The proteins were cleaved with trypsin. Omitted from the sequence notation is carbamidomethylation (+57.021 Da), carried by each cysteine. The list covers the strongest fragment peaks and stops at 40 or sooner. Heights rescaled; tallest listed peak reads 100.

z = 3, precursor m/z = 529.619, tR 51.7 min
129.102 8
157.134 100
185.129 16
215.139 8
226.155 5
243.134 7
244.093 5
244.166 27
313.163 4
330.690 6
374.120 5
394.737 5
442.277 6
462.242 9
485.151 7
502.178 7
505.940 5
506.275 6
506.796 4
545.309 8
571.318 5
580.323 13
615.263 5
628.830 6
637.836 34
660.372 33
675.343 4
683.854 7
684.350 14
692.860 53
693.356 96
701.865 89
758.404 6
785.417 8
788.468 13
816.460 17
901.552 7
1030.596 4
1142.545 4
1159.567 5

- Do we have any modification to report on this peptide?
  No reportable modification.

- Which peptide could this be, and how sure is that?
  AIQDEEIKPFATPK
Chance of being right: 0.99

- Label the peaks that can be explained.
  129.102 y1-H2O, 157.134 a2, 185.129 b2, 215.139 internal-EI-CO, 226.155 y2-H2O, 243.134 internal-EI, 244.093 internal-QD, 244.166 y2, 330.690 y6++, 374.120 internal-DEE, 394.737 y7++, 442.277 y8-H2O++, 502.178 internal-QDEE, 505.940 y13+++, 506.275 y13+++ isotope, 506.796 y9-H2O++, 545.309 y5-H2O, 571.318 y10-H2O++, 580.323 y10++, 628.830 y11-H2O++, 637.836 y11++, 660.372 y6, 692.860 y12-H2O++, 693.356 y12-NH3++, 701.865 y12++, 758.404 y13++, 788.468 y7, 901.552 y8, 1030.596 y9